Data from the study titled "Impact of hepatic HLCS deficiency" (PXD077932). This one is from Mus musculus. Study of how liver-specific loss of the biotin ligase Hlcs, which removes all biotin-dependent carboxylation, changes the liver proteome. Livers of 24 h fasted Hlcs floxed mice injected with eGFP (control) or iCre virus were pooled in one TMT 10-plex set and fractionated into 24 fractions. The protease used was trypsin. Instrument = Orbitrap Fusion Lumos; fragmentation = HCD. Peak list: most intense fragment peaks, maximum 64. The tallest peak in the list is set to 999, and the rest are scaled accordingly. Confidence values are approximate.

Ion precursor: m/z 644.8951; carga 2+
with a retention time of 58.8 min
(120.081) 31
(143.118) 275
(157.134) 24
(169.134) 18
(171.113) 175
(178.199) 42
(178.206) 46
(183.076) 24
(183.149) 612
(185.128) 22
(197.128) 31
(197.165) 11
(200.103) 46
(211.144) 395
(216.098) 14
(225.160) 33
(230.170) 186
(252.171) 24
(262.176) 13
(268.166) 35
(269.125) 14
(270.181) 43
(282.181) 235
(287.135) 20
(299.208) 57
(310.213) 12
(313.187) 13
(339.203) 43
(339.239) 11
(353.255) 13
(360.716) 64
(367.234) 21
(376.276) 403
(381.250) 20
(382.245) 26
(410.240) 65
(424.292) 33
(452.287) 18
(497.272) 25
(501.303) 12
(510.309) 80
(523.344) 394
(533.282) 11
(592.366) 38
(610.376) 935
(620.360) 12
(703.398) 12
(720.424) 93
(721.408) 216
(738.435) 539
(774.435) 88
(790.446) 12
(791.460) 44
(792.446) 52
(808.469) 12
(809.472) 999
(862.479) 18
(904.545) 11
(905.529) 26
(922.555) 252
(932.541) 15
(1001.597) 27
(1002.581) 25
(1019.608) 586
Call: GIVPLAQSFK[+229.1629] (99%)
Elemental formula: C58[13C]4H102N13[15N]O15; Error: +0.2 ppm; Backbone bonds with an ion: 8 of 9; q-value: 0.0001; Precursor neutral mass: 1287.776 Da
Identified fragments: Imm-F 120.081, a2 143.118, LA-28 internal 157.134, VP-28 internal 169.134, b2 171.113, PL-28 internal 183.149, LA internal 185.128, VP internal 197.128, AQ internal 200.103, PL internal 211.144, QS internal 216.098, tag ion 230.170, b3-18 252.171, AQS-18 internal 269.125, b3 270.181, PLA internal 282.181, AQS internal 287.135, IVP internal 310.213, LAQ internal 313.187, a4 339.239, b4 367.234, y1 376.276, VPLA internal 381.250, PLAQ internal 410.240, PLAQS internal 497.272, y7-18^2 501.303, y7^2 510.309, y2 523.344, y3-18 592.366, y3 610.376, y4-18 720.424, y4-17 721.408, y4 738.435, y5-18 791.460, y5-17 792.446, y5 809.472, y6-18 904.545, y6-17 905.529, y6 922.555, y7-18 1001.597, y7-17 1002.581, y7 1019.608